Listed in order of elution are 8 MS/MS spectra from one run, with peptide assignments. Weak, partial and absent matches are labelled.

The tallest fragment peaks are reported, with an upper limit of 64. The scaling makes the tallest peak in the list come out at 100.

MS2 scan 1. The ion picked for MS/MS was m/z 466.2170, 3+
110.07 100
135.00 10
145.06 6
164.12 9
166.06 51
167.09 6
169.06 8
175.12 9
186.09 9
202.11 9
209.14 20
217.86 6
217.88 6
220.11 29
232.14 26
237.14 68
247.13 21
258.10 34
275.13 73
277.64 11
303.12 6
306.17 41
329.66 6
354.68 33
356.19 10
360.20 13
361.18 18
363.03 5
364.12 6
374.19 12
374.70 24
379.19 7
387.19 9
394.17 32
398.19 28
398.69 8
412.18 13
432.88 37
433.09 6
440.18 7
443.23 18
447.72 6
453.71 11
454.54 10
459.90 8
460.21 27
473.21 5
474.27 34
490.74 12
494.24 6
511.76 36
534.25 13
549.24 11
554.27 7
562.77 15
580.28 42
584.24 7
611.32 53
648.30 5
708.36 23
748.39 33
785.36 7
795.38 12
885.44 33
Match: QGSGSGQSPGH(cam)GQR (70%)
Neutral mass: 1395.629 Da
Peak identities: 110.07: immonium H, 169.06: b2-NH3, 175.12: y1, 186.09: b2, 277.64: y4^2+, 354.68: y6^2+, 360.20: y3, 398.19: y7^2+, 453.71: y8-NH3^2+, 460.21: p-H2O^3+, 490.74: y9^2+, 534.25: y10^2+, 562.77: y11^2+, 584.24: b7-H2O, 708.36: y6, 795.38: y7

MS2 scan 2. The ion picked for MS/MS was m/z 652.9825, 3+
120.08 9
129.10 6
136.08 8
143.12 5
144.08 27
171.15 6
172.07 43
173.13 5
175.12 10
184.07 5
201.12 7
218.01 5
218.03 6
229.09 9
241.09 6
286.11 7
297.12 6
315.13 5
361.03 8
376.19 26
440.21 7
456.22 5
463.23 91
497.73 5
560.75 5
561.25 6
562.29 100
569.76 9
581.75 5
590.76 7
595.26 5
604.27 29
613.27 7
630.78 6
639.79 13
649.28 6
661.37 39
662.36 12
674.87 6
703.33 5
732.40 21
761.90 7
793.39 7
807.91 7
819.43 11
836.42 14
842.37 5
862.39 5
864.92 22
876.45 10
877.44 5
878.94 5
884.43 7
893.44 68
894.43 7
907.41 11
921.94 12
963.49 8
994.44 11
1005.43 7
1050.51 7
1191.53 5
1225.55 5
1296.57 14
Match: (cam)-GGGGGGFRGFSSGSAVVSGGSR (65%)
Neutral mass: 1955.926 Da
Peak identities: 120.08: immonium F, 144.08: a2, 172.07: b2, 175.12: y1, 229.09: b3, 286.11: b4, 376.19: y4, 463.23: y5, 497.73: b11^2+, 560.75: b13-H2O^2+, 561.25: b13-NH3^2+, 562.29: y6, 569.76: b13^2+, 604.27: b14-H2O^2+, 613.27: b14^2+, 639.79: b15-H2O^2+, 661.37: y7, 703.33: b8, 732.40: y8, 807.91: y17^2+, 819.43: y9, 836.42: y18^2+, 864.92: y19^2+, 876.45: y10, 884.43: y20-H2O^2+, 893.44: y20^2+, 907.41: b10, 921.94: y21^2+, 963.49: y11, 994.44: b11, 1050.51: y12, 1225.55: b14, 1296.57: b15

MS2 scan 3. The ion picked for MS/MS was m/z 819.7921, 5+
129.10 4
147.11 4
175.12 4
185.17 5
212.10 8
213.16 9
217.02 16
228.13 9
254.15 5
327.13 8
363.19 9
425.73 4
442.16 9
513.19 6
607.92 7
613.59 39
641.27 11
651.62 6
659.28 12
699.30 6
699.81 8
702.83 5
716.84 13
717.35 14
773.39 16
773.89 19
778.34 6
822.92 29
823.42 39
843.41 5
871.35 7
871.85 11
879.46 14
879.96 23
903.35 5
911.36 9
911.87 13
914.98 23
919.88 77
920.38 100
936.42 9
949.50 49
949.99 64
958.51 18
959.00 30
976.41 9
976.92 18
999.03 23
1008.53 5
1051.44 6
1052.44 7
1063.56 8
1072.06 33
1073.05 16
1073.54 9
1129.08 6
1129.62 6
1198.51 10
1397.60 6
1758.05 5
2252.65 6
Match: LVLGTHTSDEQNHLVIASVQLPN(deam)DDAQFDASHYDSEK (65%); or LVLGTHTSDEQNHLVIASVQLPNDDAQFDASHYDSEK via the M+1 peak (15%)
Neutral mass: 4093.924 Da
Peak identities for the leading candidate: 129.10: y1-H2O, 147.11: y1, 185.17: a2, 213.16: b2, 228.13: internal VQ, 363.19: y3, 641.27: y5, 651.62: y17^3+, 699.30: y12^2+, 699.81: y12^2+ isotope, 716.84: b13^2+, 717.35: b13^2+ isotope, 773.39: b14^2+, 773.89: b14^2+ isotope, 778.34: y6, 822.92: b15^2+, 823.42: b23^3+, 871.85: y15^2+, 879.46: b16^2+, 879.96: b16^2+ isotope, 911.36: y16-H2O^2+, 911.87: y16-NH3^2+, 914.98: b17^2+, 920.38: y16^2+, 936.42: y8, 949.50: b18-H2O^2+, 949.99: b18-NH3^2+, 958.51: b18^2+, 959.00: b18^2+ isotope, 976.92: y17^2+, 999.03: b19-H2O^2+, 1051.44: y9, 1052.44: y9 isotope, 1063.56: b20-NH3^2+, 1072.06: b20^2+, 1198.51: y10, 1397.60: y12

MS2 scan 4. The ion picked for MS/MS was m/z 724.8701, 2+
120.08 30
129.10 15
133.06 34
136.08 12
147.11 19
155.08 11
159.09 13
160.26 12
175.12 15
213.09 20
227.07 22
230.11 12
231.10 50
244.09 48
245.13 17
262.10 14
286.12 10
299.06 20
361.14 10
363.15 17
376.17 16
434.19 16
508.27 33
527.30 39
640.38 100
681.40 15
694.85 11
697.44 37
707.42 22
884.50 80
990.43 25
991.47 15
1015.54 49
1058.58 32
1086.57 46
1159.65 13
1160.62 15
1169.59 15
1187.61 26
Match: IRQELPFMATEN (99%)
Molecular formula: C63H101N17O20S
Share of listed intensity explained: 66%
Bonds covered: 7 of 11
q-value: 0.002
Neutral mass: 1447.726 Da
Cleavage: one end was not made by the enzyme
Peak identities: 120.08: immonium F, 133.06: y1, 213.09: internal TE-H2O, 231.10: internal TE, 244.09: y2-H2O, 245.13: internal PF, 262.10: y2, 363.15: y3, 376.17: internal PFM, 434.19: y4, 508.27: b8^2+, 527.30: b4, 640.38: b5, 884.50: b7, 1015.54: b8, 1058.58: a9, 1086.57: b9, 1187.61: b10

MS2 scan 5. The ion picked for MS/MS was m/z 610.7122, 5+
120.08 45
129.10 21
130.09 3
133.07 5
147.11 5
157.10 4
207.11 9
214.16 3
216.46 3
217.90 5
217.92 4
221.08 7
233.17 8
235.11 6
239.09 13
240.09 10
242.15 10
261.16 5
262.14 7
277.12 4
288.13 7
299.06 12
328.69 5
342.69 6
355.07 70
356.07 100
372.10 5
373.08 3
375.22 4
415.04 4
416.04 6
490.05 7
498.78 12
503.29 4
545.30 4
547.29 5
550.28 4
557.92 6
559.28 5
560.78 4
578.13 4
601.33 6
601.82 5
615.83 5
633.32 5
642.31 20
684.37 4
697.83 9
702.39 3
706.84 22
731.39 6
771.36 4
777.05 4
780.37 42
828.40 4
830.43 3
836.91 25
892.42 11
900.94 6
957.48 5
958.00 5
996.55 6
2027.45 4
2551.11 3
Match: GVKGTTGTQASFLQLFEGDDHKVEQLDK via the M+1 peak (95%)
Molecular formula: C133H210N36O46
Share of listed intensity explained: 52%
Bonds covered: 15 of 27
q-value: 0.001
Neutral mass: 3048.525 Da (M+1 peak)
Peak identities: 120.08: immonium F, 129.10: a2, 130.09: y1-NH3, 147.11: y1, 157.10: b2, 207.11: internal SF-CO, 214.16: internal LQ-CO, 233.17: internal FL-CO, 235.11: internal SF, 242.15: internal LQ, 261.16: internal FL, 262.14: y2, 277.12: internal FE, 342.69: b8-H2O^2+, 375.22: y3, 498.78: y8^2+, 547.29: y9-H2O^2+, 559.28: b12-H2O^2+, 601.33: b7, 615.83: b13-H2O^2+, 642.31: y11^2+, 684.37: b8-H2O, 697.83: y12-H2O^2+, 702.39: b8, 706.84: y12^2+, 731.39: y6, 771.36: y13-H2O^2+, 780.37: y13^2+, 828.40: y14-NH3^2+, 830.43: b9, 836.91: y14^2+, 892.42: y15-NH3^2+, 900.94: y15^2+, 957.48: y16^2+, 996.55: y8

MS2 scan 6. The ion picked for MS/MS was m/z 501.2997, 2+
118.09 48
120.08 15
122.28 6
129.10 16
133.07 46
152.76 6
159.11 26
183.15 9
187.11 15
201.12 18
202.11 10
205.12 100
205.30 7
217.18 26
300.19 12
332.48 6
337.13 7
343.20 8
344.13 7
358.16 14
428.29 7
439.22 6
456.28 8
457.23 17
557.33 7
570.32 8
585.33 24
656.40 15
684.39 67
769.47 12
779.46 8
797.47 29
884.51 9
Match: KVDIEVLSV (99%)
Molecular formula: C45H80N10O15
Share of listed intensity explained: 60%
Bonds covered: 6 of 8
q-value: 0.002
Neutral mass: 1000.585 Da
Cleavage: one end was not made by the enzyme
Peak identities: 118.09: y1, 187.11: y2-H2O, 201.12: internal LS, 205.12: y2, 300.19: y3-H2O, 343.20: b3, 358.16: internal DIE, 428.29: a4, 456.28: b4, 457.23: internal VDIE, 557.33: a5, 585.33: b5, 656.40: a6, 684.39: b6, 884.51: b8

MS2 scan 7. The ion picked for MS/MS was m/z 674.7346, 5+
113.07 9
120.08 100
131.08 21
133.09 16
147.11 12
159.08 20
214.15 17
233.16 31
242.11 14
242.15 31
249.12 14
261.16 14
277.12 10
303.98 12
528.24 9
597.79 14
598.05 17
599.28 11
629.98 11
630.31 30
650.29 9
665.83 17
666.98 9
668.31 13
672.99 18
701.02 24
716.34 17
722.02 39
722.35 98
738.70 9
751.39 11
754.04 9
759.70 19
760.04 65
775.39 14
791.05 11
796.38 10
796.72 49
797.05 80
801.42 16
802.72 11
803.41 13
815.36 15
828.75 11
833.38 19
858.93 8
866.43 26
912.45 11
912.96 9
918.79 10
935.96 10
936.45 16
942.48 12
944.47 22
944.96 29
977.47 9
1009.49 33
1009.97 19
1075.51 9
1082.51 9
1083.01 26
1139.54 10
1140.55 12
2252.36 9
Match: GTTGTQASFLQLFEGDDHKVEQ(deam)LDKM(ox)VTEK (80%)
Neutral mass: 3368.637 Da
Peak identities: 120.08: immonium F, 131.08: a2, 147.11: y1, 159.08: b2, 214.15: internal LQ-CO, 233.16: internal FL-CO, 242.11: b3-H2O, 242.15: internal LQ, 249.12: internal FE-CO, 261.16: internal FL, 277.12: internal FE, 528.24: b6-H2O, 599.28: b7-H2O, 630.31: y16^3+, 722.35: y18^3+, 751.39: y6, 760.04: y19^3+, 801.42: y13^2+, 802.72: y20^3+, 833.38: b9-H2O, 858.93: y14^2+, 866.43: y7, 912.96: y16-CH4SO^2+, 935.96: y16-H2O^2+, 936.45: y16-NH3^2+, 944.96: y16^2+, 977.47: y17-CH4SO^2+, 1009.49: y17^2+, 1075.51: b11-NH3, 1083.01: y18^2+, 1139.54: y19^2+

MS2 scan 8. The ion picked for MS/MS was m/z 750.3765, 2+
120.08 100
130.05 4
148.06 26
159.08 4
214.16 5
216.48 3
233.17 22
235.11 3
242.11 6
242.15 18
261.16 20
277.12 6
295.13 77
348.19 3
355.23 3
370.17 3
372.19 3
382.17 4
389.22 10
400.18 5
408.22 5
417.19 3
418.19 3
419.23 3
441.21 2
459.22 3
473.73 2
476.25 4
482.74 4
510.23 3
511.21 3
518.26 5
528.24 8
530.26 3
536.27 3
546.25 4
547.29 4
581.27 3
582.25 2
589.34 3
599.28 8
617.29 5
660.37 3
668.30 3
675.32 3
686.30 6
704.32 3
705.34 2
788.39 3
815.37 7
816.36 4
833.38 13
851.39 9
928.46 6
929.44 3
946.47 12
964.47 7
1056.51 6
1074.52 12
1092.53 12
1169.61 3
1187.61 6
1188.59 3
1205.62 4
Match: GTTGTQASFLQLFE (99%)
Molecular formula: C67H102N16O23
Share of listed intensity explained: 82%
Bonds covered: 10 of 13
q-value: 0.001
Neutral mass: 1498.738 Da
Cleavage: one end was not made by the enzyme
Peak identities: 120.08: immonium F, 130.05: y1-H2O, 148.06: y1, 159.08: b2, 214.16: internal LQ-CO, 233.17: internal FL-CO, 235.11: internal SF, 242.11: b3-H2O, 242.15: internal LQ, 261.16: internal FL, 277.12: y2-H2O, 295.13: y2, 348.19: internal SFL, 355.23: internal LQL, 389.22: internal FLQ, 400.18: b5-H2O, 408.22: y3, 418.19: b5, 419.23: internal ASFL, 476.25: internal SFLQ, 518.26: y4-H2O, 528.24: b6-H2O, 536.27: y4, 546.25: b6, 599.28: b7-H2O, 617.29: b7, 704.32: b8, 833.38: b9-H2O, 851.39: b9, 946.47: b10-H2O, 964.47: b10, 1074.52: b11-H2O, 1092.53: b11, 1187.61: b12-H2O, 1188.59: b12-NH3, 1205.62: b12

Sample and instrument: Sample: Homo sapiens. Protease used: trypsin. These are HCD spectra acquired on Q Exactive.